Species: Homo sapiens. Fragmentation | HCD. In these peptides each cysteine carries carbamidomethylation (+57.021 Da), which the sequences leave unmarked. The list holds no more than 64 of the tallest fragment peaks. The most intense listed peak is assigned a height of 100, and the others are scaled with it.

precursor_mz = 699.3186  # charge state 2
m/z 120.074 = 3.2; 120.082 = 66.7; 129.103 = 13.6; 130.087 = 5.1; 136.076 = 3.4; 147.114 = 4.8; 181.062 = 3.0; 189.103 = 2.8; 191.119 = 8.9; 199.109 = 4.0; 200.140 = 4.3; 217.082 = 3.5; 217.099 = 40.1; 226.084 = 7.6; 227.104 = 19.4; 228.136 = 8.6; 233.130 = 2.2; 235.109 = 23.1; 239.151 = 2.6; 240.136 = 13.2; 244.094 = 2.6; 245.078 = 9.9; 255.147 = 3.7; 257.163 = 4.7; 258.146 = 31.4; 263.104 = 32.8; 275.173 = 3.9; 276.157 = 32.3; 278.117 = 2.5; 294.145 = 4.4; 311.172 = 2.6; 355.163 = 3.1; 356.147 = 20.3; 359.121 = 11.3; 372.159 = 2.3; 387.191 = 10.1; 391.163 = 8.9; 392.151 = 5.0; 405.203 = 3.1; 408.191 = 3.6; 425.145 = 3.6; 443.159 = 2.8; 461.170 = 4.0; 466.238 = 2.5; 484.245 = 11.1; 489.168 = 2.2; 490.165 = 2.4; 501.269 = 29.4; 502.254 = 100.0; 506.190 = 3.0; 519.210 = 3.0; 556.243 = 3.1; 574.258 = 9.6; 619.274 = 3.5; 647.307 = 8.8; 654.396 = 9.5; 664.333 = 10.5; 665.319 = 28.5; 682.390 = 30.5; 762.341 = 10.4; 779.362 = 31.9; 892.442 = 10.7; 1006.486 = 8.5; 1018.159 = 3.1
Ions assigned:
147.11 → y1
276.16 → y2
405.20 → y3
502.25 → y4
665.32 → y5
779.36 → y6
892.44 → y7
1006.49 → y8
263.10 → b2
392.15 → b3
506.19 → b4
619.27 → b5
129.10 → y1-H2O
130.09 → y1-NH3
258.15 → y2-H2O
387.19 → y3-H2O
484.25 → y4-H2O
647.31 → y5-H2O
762.34 → y6-NH3
489.17 → b4-NH3
235.11 → a2
199.11 → internal PE-CO
200.14 → internal NL-CO
217.08 → internal DE-CO
226.08 → internal EN-H2O
227.10 → internal PE
228.14 → internal NL
244.09 → internal EN
245.08 → internal DE
278.12 → internal NY
356.15 → internal PEQ[+0.9840]
359.12 → internal DEN
519.21 → internal YPEQ[+0.9840]
120.08 → Imm-F
136.08 → Imm-Y
Likeliest peptide: FDENLNYPEQ[+0.9840]K
Conf.: 0.95
Chemical formula: C62H88N14O23
Error: +5.7 ppm
Matched intensity: 71%
Backbone bonds with an ion: 9 of 10
Taxon: Homo sapiens